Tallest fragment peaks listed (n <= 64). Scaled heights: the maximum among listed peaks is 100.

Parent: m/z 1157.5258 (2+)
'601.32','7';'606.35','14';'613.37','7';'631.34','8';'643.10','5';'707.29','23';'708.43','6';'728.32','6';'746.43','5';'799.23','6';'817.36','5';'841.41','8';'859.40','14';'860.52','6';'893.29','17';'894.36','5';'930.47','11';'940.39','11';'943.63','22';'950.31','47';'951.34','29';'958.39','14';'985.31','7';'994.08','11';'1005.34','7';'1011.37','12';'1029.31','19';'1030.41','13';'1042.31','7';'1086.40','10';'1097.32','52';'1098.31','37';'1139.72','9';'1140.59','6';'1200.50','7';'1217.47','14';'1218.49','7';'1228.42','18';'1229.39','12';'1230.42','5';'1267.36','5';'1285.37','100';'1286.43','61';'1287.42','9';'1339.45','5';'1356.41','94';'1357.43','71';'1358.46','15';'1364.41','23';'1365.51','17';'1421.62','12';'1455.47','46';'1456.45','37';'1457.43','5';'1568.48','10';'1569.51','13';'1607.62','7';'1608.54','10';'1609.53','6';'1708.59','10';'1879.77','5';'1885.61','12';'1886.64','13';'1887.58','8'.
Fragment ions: y5 = 606.35 | y6 +T = 707.29 | y7 +W = 893.29 | y8 +G = 950.31 | y9 +F = 1097.32 | y10 +M = 1228.42 | y11 +G = 1285.37 | y11²⁺ = 643.10 | y12 +A = 1356.41 | y13 +V = 1455.47 | y14 +L = 1568.48 | y17 +PC[+45.9877]A = 1885.61 | y17²⁺ = 943.63 | y18²⁺ +T = 994.08 | b7 = 746.43 | b8 +L = 859.40 | b9 +V = 958.39 | b10 +A = 1029.31 | b11 +G = 1086.40 | b12 +M = 1217.47 | b13 +F = 1364.41 | b14 +G = 1421.62 | b15 +W = 1607.62 | b16 +T = 1708.59 | b18 +GN = 1879.77 | y11-H2O = 1267.36 | y12-NH3 = 1339.45 | y19-H2O²⁺ = 1042.31 | b8-H2O = 841.41 | b9-H2O = 940.39 | b10-H2O = 1011.37 | b12-NH3 = 1200.50 | a9 = 930.47 | y6 isotope = 708.43 | b8 isotope = 860.52 | y7 isotope = 894.36 | y8 isotope = 951.34 | b10 isotope = 1030.41 | y9 isotope = 1098.31 | b12 isotope = 1218.49 | y10 isotope = 1229.39 | y11 isotope = 1286.43 | y12 isotope = 1357.43 | b13 isotope = 1365.51 | y13 isotope = 1456.45 | y17 isotope = 1886.64
Sequence: LVDTPC[+45.9877]ALVAGMFGWTGNMER (confidence 0.99)
Modifications: methylthio (MMTS) blocking on C6; Formula: C100H156N26O29S4; Error: -1.9 ppm; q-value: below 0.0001; Protein: Heat shock protein 83 (BEMITA_LOCUS7799, A0A7S5HG21); Residues: 639-659

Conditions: Organism of origin: Bemisia tabaci. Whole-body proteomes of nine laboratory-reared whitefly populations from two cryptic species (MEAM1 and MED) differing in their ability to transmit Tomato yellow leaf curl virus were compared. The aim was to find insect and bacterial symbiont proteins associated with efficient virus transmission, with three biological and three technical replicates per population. The sample: material: whole adult insects; medium: cotton seedlings. Cleavage enzyme: trypsin. The measurements were made on LTQ Orbitrap Velos. Fragments were measured at unit resolution, so match them within 0.5 m/z.